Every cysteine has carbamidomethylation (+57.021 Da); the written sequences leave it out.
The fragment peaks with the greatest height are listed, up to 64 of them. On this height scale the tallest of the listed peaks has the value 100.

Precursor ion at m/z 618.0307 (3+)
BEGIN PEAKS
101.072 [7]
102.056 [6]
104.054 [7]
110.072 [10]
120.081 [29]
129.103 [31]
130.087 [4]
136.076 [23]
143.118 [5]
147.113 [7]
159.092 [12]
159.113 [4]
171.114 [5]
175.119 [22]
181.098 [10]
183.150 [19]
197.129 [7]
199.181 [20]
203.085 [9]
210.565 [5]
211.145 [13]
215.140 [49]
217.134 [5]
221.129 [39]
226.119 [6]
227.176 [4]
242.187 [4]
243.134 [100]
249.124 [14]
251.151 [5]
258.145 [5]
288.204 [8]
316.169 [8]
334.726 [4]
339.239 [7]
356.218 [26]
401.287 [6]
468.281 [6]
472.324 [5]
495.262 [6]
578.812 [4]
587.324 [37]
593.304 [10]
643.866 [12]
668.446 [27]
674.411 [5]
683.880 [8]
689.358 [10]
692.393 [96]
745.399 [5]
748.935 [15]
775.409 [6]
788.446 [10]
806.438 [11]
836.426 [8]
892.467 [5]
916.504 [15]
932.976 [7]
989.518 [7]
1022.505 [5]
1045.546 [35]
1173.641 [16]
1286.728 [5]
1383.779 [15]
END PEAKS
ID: IEIIPLKEQNCLIIR [almost certain]
PTMs: only the fixed ones
Chemical formula: C83H146N22O23S
Monoisotopic mass: 1851.0652 Da
From protein: Heat shock protein HSP 90-alpha-like (LOC116301725, A0A6P8IJR4)
Neutral mass: 1851.070 Da
Order not fixed by the main ion series: I1-E2, N10-L12
Annotated peaks: 101.072 = Imm-Q, 102.056 = Imm-E, 175.119 = y1, 183.150 = int. IP-CO, 199.181 = int. II-CO, 211.145 = int. IP, 215.140 = a2, 227.176 = int. II, 242.187 = int. LK, 243.134 = b2, 258.145 = int. KE, 288.204 = y2, 339.239 = int. PLK, 356.218 = b3, 401.287 = y3, 468.281 = int. PLKE, 578.812 = y9-NH3(2+), 587.324 = y9(2+), 643.866 = y10(2+), 683.880 = y11-NH3(2+), 692.393 = y11(2+), 748.935 = y12(2+), 788.446 = y6, 916.504 = y7, 1045.546 = y8, 1173.641 = y9, 1286.728 = y10, 1383.779 = y11

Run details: The sample material stems from Actinia fragacea. Conditions of this sample: extract: SDT buffer protein extract, trypsin digest. The protease used was trypsin. Instrument: Q Exactive HF (fragmentation by HCD).